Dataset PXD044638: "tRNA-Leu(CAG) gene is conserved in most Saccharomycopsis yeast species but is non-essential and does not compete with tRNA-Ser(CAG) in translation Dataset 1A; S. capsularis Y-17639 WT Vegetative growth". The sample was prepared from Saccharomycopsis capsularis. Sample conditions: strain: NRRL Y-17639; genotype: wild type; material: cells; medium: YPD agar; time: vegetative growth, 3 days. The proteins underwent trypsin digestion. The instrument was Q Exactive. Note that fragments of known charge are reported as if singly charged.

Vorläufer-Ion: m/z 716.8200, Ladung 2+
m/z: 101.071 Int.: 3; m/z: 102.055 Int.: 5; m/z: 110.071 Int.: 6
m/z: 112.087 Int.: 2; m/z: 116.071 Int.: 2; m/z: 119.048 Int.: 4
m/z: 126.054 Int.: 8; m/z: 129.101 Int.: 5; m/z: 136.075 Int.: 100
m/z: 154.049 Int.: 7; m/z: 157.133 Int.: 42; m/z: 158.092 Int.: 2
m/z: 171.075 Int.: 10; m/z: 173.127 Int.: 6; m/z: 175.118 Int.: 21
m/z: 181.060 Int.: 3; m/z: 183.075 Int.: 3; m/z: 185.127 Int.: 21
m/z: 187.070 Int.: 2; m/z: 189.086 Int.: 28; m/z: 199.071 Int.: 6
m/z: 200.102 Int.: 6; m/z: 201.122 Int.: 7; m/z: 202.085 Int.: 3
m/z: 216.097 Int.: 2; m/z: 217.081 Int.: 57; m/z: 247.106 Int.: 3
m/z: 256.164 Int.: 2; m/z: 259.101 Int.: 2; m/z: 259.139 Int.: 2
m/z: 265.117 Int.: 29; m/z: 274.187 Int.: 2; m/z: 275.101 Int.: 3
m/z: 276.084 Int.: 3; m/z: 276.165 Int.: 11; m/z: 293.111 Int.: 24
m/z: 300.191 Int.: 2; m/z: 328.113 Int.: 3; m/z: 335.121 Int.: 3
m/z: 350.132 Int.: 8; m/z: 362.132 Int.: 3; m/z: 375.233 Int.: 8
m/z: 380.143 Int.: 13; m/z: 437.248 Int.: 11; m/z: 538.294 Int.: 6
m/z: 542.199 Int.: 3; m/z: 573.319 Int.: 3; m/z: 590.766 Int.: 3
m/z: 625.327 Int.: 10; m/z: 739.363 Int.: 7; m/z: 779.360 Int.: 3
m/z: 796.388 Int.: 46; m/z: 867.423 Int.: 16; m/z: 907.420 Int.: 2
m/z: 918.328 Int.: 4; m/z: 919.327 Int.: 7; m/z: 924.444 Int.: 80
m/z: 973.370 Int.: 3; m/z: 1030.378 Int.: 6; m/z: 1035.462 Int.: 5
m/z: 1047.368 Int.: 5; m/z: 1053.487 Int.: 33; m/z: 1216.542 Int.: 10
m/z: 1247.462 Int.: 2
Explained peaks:
175.12 → y1 +R
276.17 → y2 +T
375.23 → y3 +V
538.29 → y4 +Y
625.33 → y5 +S
739.36 → y6 +N
796.39 → y7 +G
867.42 → y8 +A
924.44 → y9 +G
1053.49 → y10 +E
1216.54 → y11 +Y
217.08 → b2 +SE
380.14 → b3 +Y
158.09 → y1-NH3
259.14 → y2-NH3
779.36 → y7-NH3
907.42 → y9-NH3
1035.46 → y10-H2O
199.07 → b2-H2O
362.13 → b3-H2O
189.09 → a2
173.13 → int. VT-CO
187.07 → int. EG
201.12 → int. VT
259.10 → int. GNS
265.12 → int. EY-CO
275.10 → int. EY-H2O
293.11 → int. EY
350.13 → int. YEG
102.06 → imm(E)
112.09 → imm(R-NH3)
136.08 → imm(Y)
Leading candidate: SEYEGAGNSYVTR
Confidence in the match: 99%
Could also be: none in contention
Chemical formula: C60H89N17O24
Bond coverage: 11 of 12
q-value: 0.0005
Measured neutral mass: 1431.625 Da